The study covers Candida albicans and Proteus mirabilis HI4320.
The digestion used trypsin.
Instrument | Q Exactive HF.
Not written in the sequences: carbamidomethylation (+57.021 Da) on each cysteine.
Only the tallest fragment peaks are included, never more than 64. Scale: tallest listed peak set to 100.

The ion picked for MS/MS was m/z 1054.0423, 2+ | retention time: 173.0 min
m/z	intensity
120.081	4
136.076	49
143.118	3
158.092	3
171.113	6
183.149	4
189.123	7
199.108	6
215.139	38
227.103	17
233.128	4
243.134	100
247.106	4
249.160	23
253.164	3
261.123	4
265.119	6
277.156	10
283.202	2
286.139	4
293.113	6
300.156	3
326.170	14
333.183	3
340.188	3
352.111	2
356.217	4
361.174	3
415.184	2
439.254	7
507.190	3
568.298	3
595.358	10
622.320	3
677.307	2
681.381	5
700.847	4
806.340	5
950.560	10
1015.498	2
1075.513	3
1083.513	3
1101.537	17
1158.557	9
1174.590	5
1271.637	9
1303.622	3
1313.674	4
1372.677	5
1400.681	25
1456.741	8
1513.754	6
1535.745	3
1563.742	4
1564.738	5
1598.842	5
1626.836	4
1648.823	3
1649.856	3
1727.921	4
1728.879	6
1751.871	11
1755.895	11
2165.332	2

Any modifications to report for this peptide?
Yes, it carries deamidation on N12.

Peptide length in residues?
18 residues.

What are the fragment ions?
189.12 y(2)+ +IG, 1751.87 y(15)+, 243.13 b(2)+ +IE, 356.22 b(3)+ +I, 681.38 b(6)+ +PEV, 950.56 b(8)+ +LR, 1456.74 b(12)+, 1513.75 b(13)+ +G, 1626.84 b(14)+ +L, 1755.90 b(15)+ +E, 171.11 y(2)-H2O+, 215.14 a(2)+, 199.11 PE-CO internal, 227.10 PE internal, 233.13 PY-CO internal, 249.16 YI-CO internal, 261.12 PY internal, 265.12 EY-CO internal, 277.16 YI internal, 286.14 N(deam)GL internal, 293.11 EY internal, 300.16 GLE internal, 326.17 PEV internal, 340.19 EIP internal, 415.18 N(deam)GLE internal, 439.25 IPEV internal, 507.19 PYMN(deam) internal, 595.36 PEVLR internal, 136.08 imm Y

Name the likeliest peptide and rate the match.
IEIPEVLRPYMN(deam)GLEYIG
Reliability: good